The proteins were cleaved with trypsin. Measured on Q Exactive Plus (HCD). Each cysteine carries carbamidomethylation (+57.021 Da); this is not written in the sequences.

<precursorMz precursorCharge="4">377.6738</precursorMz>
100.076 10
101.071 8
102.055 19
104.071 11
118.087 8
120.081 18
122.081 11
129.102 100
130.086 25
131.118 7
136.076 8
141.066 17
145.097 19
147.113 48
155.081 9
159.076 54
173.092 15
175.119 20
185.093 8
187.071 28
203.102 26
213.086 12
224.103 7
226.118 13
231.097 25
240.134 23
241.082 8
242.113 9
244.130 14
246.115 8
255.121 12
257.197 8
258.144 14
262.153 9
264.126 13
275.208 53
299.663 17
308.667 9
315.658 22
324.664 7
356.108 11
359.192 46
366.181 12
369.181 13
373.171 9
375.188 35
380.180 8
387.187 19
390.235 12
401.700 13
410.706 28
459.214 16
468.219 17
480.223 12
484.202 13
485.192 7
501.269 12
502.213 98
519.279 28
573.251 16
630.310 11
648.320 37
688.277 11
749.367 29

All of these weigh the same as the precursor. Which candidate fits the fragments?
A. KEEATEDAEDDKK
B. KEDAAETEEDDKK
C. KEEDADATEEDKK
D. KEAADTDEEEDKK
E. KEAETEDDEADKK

(C)
Counting the matched b and y ions gives 6 for A, 7 for B, 15 for C, 7 for D and 4 for E.

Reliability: high
Annotation:
102.055,Imm-E
129.102,y1-H2O
130.086,y1-NH3
145.097,internal AT-CO
147.113,y1
155.081,internal AT-H2O
159.076,internal DA-CO
173.092,internal AT
185.093,b3-H2O²⁺
187.071,internal DA
203.102,internal TE-CO
213.086,internal TE-H2O
231.097,internal TE
240.134,b2-H2O
244.130,internal DK
257.197,y2-H2O
258.144,b2
275.208,y2
315.658,y5-H2O²⁺
324.664,y5²⁺
359.192,a3
366.181,y6-H2O²⁺
369.181,b3-H2O
373.171,parent-H2O⁴⁺
375.188,y6²⁺
387.187,b3
390.235,y3
401.700,y7-H2O²⁺
410.706,y7²⁺
459.214,y8-H2O²⁺
468.219,y8²⁺
484.202,b4-H2O
485.192,b4-NH3
501.269,y4-H2O
502.213,b4
519.279,y4
573.251,b5
630.310,y5-H2O
648.320,y5
688.277,b6
749.367,y6